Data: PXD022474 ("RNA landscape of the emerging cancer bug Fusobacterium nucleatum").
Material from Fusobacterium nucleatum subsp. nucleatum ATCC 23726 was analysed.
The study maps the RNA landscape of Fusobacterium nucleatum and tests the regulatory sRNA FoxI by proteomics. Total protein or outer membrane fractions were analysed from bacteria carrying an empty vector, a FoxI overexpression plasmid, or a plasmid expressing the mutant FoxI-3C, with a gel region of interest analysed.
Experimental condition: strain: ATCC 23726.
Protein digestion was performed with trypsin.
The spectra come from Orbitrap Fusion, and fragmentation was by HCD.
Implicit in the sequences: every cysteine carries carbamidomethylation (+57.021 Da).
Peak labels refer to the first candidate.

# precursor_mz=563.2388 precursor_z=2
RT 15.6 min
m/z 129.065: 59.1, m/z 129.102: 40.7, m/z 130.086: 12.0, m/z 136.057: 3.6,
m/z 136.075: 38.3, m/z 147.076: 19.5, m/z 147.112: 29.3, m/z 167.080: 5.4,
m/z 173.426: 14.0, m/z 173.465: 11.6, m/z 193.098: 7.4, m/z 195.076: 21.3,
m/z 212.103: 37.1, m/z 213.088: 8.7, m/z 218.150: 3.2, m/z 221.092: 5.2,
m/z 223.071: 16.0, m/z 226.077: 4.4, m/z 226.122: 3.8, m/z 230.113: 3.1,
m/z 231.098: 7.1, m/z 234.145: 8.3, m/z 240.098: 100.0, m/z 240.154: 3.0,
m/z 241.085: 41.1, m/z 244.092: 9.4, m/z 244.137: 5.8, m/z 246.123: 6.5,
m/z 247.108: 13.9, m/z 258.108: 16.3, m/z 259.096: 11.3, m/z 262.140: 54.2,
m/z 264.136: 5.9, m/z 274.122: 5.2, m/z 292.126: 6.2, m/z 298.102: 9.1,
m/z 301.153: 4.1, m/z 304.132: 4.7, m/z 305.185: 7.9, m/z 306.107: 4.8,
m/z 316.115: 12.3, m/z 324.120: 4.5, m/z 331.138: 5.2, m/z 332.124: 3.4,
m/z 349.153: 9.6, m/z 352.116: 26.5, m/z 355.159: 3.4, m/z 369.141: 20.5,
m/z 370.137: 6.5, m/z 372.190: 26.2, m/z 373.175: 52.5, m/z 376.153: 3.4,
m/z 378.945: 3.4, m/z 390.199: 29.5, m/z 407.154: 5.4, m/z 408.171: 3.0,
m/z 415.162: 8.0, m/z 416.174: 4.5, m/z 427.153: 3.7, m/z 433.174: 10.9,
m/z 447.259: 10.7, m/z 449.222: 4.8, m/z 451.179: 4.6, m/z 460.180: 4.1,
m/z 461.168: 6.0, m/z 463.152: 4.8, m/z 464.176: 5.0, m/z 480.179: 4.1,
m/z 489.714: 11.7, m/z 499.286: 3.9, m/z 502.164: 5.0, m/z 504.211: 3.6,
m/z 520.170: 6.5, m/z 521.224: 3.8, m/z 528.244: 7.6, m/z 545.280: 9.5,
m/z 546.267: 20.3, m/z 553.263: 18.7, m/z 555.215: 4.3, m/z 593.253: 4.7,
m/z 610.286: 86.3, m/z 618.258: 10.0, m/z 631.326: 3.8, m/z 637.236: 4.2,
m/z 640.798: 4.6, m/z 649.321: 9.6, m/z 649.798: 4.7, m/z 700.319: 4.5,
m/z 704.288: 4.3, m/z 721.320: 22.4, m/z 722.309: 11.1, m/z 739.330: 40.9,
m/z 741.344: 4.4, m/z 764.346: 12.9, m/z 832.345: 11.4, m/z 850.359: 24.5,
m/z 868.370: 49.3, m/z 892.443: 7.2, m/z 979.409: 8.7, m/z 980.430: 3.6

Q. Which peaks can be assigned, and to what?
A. {"y1 +K": 147.112, "y2 +D": 262.140, "y3 +Q": 390.199, "y4 +Y": 553.263, "y5 +G": 610.286, "y6 +E": 739.330, "y7 +E": 868.370, "b2 +EQ": 258.108, "y1-H2O": 129.102, "y1-NH3": 130.086, "y3-H2O": 372.190, "y3-NH3": 373.175, "y5-NH3": 593.253, "y6-H2O": 721.320, "y6-NH3": 722.309, "y7-H2O": 850.359, "y8-NH3": 979.409, "y8-H2O^2+": 489.714, "b2-H2O": 240.098, "b2-NH3": 241.085, "b3-H2O": 369.141, "a2": 230.113, "internal GY-CO": 193.098, "internal GY": 221.092, "internal QD": 244.092, "internal EEG-H2O": 298.102, "internal EEG": 316.115, "internal GYQ": 349.153, "internal GYQD": 464.176, "imm. Y": 136.075}

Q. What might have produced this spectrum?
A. EQEEGYQDK [0.99]

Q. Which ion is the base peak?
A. What appears at m/z 240.098 is b2-H2O, namely the first 2 residues (EQ), charge 1+ after loss of water.

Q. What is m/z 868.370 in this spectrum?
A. m/z: 868.370 | Ion: y7 | Description: the last 7 residues (EEGYQDK), charge 1+

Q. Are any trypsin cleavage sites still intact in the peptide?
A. There are none.